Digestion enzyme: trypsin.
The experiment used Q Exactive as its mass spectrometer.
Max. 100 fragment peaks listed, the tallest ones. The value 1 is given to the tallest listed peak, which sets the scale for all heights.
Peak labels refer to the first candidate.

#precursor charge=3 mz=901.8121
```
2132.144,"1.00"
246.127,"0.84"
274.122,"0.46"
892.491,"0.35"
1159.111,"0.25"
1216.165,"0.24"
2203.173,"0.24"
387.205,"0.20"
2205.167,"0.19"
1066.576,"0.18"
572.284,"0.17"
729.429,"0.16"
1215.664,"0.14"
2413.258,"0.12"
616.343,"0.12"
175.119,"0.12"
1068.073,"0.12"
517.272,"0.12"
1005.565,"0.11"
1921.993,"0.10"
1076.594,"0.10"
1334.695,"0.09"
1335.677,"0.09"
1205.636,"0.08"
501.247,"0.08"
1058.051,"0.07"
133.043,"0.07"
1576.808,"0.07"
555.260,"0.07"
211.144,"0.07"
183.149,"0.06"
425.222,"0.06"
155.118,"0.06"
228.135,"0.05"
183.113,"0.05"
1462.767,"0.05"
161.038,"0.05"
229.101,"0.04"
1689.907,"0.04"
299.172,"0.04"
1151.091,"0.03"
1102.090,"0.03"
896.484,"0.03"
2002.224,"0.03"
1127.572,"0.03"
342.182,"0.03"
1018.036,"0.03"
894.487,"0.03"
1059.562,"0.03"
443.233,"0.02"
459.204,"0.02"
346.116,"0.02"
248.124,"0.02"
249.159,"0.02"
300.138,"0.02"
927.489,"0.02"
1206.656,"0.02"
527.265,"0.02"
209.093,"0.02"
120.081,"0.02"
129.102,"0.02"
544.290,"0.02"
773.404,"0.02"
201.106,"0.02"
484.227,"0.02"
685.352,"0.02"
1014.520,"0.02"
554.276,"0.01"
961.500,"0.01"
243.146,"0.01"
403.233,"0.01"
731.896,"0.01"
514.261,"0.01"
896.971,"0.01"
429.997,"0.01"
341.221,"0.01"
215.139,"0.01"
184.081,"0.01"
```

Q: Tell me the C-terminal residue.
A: R, arginine.

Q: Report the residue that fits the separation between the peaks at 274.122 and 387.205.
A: The gap amounts to 113.083; the matching residue is leucine or isoleucine (L/I) at residue mass 113.084.

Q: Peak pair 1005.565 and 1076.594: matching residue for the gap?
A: The interval measures 71.029 and matches alanine (A), residue mass 71.037.

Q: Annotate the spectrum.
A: 175.119 = y1 +R, 403.233 = y3 +ID, 517.272 = y4 +N, 616.343 = y5 +V, 729.429 = y6 +I, 892.491 = y7 +Y, 1005.565 = y8 +I, 1076.594 = y9 +A, 1205.636 = y10 +E, 1334.695 = y11 +E, 1462.767 = y12 +K, 731.896 = y12(2+), 1576.808 = y13 +N, 1689.907 = y14 +I, 1921.993 = y16 +MT, 961.500 = y16(2+), 1018.036 = y17(2+) +I, 2132.144 = y18 +P, 1066.576 = y18(2+), 2203.173 = y19 +A, 1102.090 = y19(2+), 1159.111 = y20(2+) +N, 1215.664 = y21(2+) +L, 274.122 = b2 +C[+57.0215]L, 387.205 = b3 +L, 501.247 = b4 +N, 572.284 = b5 +A, 1014.520 = b9, 1151.091 = b20(2+), 1058.051 = y18-NH3(2+), 2413.258 = y21-NH3, 1206.656 = y21-H2O(2+), 484.227 = b4-NH3, 554.276 = b5-H2O, 555.260 = b5-NH3, 133.043 = a1, 246.127 = a2, 544.290 = a5, 183.149 = PI-CO internal, 211.144 = PI internal, 215.139 = TI internal, 228.135 = LN internal, 243.146 = NK internal, 299.172 = LNA internal, 342.182 = PIM internal, 443.233 = PIMT internal, 1216.165 = y21(2+) iso1

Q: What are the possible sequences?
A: C[+57.0215]LLNAPIMTINKEEAIYIVNIDR, 99%

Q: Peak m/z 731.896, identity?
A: m/z 731.896 corresponds to y12(2+), i.e. the last 12 residues (KEEAIYIVNIDR), charge 2+.